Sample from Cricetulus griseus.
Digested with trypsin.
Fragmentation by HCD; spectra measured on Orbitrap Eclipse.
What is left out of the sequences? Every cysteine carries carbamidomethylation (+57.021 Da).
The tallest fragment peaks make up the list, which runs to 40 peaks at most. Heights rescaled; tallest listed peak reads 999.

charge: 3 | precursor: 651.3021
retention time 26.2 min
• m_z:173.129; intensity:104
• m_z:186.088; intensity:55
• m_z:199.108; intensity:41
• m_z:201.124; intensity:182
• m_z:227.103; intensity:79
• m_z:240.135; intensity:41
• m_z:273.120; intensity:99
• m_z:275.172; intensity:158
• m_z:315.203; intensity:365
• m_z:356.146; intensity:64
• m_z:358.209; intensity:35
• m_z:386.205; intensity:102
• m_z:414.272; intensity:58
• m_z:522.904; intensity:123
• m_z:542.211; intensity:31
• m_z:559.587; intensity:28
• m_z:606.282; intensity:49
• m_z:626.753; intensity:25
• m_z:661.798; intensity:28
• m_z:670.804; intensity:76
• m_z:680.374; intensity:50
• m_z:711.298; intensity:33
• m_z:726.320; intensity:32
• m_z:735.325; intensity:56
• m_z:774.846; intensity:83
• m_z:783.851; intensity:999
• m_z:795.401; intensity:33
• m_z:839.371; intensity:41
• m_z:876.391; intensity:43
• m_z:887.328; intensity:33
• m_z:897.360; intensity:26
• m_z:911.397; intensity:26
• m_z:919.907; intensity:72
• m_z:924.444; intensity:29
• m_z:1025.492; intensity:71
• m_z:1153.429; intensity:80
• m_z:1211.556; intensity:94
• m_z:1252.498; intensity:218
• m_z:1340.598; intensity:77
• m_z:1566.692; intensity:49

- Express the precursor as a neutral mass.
  The calculation (m/z − 1.00728) × 3 returns 1950.884 Da.

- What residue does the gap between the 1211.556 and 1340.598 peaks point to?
  The gap comes to 129.042. The residue that fits is glutamate (E), residue mass 129.043.

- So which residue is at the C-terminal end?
  Lysine, K.

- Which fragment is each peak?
  - 315.203: y3 +PAK
- 414.272: y4 +V
- 680.374: y6 +HE
- 795.401: y7 +D
- 924.444: y8 +E
- 1025.492: y9 +T
- 1211.556: y11 +GE
- 606.282: y11^2+
- 1340.598: y12 +E
- 670.804: y12^2+
- 735.325: y13^2+ +E
- 1566.692: y14 +P
- 783.851: y14^2+
- 876.391: y16^2+ +GQ
- 919.907: y17^2+ +S
- 201.124: b2 +LS
- 386.205: b4 +GQ
- 661.798: y12-H2O^2+
- 726.320: y13-H2O^2+
- 774.846: y14-H2O^2+
- 839.371: y15-NH3^2+
- 911.397: y17-NH3^2+
- 240.135: b3-H2O
- 173.129: a2
- 358.209: a4
- 186.088: int GQ
- 199.108: int PE-CO
- 227.103: int PE
- 273.120: int SGQ
- 356.146: int PEE
- 542.211: int PEEGE

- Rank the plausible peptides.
  LSGQPEEGETEDHEVPAK (confidence 0.99)

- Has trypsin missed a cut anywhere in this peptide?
  No missed cleavages.

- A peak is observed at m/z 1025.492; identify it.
  mz=1025.492; ion=y9; description=the last 9 residues (TEDHEVPAK), charge 1+

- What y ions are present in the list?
  y3, y4, y6, y7, y8, y9, y11, y12, y13, y14, y16 and y17.